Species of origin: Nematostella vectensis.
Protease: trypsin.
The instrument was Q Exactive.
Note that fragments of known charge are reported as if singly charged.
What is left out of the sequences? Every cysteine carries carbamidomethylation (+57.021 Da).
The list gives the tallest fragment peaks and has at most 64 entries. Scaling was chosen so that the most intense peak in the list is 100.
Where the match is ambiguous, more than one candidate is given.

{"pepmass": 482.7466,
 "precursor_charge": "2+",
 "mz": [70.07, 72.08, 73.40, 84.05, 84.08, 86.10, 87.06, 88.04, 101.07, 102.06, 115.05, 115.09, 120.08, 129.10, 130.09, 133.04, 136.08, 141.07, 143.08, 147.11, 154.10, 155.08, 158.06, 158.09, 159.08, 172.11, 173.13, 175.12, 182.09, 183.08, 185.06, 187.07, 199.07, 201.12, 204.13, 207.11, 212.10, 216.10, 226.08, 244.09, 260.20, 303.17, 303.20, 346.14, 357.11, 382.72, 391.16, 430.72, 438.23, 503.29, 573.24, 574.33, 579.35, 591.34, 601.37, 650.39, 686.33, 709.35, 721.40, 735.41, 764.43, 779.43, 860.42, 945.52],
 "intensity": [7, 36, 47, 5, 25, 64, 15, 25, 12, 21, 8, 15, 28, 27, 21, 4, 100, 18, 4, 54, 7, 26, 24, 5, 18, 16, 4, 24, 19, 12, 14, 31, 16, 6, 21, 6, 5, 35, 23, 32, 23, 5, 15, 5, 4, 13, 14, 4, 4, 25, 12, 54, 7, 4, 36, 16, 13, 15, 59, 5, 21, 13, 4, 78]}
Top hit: NEFASLQR 0.99
Calculated monoisotopic mass: 963.4774 Da; Error: +1.3 ppm; Matched intensity: 31%; Backbone bonds with an ion: 4 of 7; Precursor neutral mass: 963.479 Da; Stretches of unproven order: N1-E2, S5-Q7
Peak assignments: 175.12 [y1]; 503.29 [y4]; 574.33 [y5]; 721.40 [y6]; 244.09 [b2]; 391.16 [b3]; 158.09 [y1-NH3]; 226.08 [b2-H2O]; 87.06 [a1]; 216.10 [a2]; 84.05 [immonium E-H2O]; 86.10 [immonium L/I]; 101.07 [immonium Q]; 102.06 [immonium E]; 120.08 [immonium F]